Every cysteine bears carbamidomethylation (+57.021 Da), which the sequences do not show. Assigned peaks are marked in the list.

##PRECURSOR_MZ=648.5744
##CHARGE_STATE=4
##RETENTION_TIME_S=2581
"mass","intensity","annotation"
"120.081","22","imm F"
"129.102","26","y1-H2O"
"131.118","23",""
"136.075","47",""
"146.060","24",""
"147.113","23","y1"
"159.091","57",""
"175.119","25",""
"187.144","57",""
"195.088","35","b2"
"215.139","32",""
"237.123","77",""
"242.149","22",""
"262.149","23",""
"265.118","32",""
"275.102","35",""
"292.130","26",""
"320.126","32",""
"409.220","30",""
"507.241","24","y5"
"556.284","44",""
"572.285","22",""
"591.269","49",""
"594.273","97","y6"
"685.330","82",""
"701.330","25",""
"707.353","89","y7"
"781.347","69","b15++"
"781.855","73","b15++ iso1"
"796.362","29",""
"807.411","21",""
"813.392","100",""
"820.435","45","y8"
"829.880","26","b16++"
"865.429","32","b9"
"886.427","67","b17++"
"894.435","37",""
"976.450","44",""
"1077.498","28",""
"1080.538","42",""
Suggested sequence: GHAGSINEVAFHPDEPIIISASSDK
Posterior probability: 0.90
Alternatives: none
Elemental formula: C113H175N31O39
Intensity explained: 37%
Bond coverage: 9 of 24
From protein: U5 small nuclear ribonucleoprotein 40 kDa protein (SNRNP40, Q96DI7)
Neutral mass: 2590.268 Da

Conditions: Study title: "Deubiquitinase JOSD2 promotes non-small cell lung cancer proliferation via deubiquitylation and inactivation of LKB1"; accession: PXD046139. The analysed material came from Homo sapiens. Experimental condition: material: cell lysate affinity pull-down. Digestion of the proteins employed trypsin. Instrument used: Q Exactive Plus. Fragmentation used: HCD.